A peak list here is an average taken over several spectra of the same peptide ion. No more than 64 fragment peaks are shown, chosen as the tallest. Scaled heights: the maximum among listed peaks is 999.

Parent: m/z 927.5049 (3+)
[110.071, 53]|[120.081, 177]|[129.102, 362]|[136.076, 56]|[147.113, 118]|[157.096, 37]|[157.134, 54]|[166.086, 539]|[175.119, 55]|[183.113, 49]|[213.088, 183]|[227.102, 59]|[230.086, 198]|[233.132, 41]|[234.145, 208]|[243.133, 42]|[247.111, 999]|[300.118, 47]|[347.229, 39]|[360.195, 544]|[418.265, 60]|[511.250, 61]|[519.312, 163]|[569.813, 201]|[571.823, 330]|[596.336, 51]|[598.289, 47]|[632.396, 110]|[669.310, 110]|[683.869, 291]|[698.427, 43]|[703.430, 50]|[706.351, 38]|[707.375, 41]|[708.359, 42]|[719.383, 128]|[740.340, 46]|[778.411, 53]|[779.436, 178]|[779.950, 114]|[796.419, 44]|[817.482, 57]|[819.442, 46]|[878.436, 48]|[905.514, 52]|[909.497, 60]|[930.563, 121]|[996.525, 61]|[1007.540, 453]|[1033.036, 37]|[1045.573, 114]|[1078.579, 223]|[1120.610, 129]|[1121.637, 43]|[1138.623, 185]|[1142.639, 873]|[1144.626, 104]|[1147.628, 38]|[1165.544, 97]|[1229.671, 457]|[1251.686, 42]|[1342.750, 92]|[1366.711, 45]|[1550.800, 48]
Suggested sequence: VM(ox)IPLKPEVDIDALSPDLN(deam)ALTAISK - 99%
PTMs: oxidation on M2 and deamidation on N19
Elemental formula: C124H210N28O41S
Cleavages seen: 15 of 25
Source protein: Uncharacterized isomerase YddE (yddE, P37757)
Fragment assignments: {"247.111": "b2+", "360.195": "b3+", "129.102": "y1-H2O+", "683.869": "b12++", "234.145": "y2+", "569.813": "b10++", "1138.623": "b10+", "519.312": "y5+", "1120.610": "b10-H2O+", "719.383": "b13++", "147.113": "y1+", "632.396": "y6+", "669.310": "int. PEVDID", "418.265": "y4+", "703.430": "y7+", "183.113": "b2-CH4SO+", "300.118": "int. SPD", "819.442": "b15++", "1366.711": "b12+", "698.427": "b6+", "1251.686": "b11+", "347.229": "y3+", "1033.036": "y20-H2O++"}

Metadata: Sample organism: Escherichia coli. Fragmentation: HCD.